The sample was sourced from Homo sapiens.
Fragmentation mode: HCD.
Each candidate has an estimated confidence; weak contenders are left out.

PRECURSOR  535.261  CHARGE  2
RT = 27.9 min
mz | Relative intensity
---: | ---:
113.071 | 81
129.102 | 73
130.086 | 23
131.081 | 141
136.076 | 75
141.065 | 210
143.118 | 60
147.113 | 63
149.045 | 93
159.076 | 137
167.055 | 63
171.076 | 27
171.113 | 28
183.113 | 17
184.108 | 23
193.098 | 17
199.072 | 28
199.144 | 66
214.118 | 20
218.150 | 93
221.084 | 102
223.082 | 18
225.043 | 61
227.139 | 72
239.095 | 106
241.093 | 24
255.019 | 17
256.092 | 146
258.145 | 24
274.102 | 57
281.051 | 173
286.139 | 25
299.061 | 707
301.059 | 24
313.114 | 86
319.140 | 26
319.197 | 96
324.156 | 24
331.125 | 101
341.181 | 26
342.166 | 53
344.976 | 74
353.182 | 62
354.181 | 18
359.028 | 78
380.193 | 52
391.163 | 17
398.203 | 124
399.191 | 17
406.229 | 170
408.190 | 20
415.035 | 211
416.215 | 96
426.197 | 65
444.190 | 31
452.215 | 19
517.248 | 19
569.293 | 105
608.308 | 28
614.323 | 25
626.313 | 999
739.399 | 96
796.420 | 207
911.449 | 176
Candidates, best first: {"GTDGIGYSTAK": "almost certain, 99%"}
Modified residues: none
Calculated mass: 1068.5088 Da
Bonds covered: 9 of 10
Protein match: Polyprenol dehydrogenase (DHRSX, Q8N5I4)
Position in protein: 51-61
Measured neutral mass: 1068.507 Da
Residues whose order the peaks leave open: G1-T2
Identified fragments: 626.313 y6, 141.065 b2-18, 796.420 y8, 911.449 y9, 406.229 y4, 256.092 b3-18, 131.081 a2, 159.076 b2, 569.293 y5, 331.125 b4, 319.197 y3, 739.399 y7, 218.150 y2, 313.114 b4-18, 136.076 Imm-Y, 129.102 y1-18, 426.197 b5-18, 147.113 y1, 143.118 GI-28 internal, 274.102 b3, 608.308 y6-18, 171.113 GI internal, 286.139 DGI internal, 130.086 y1-17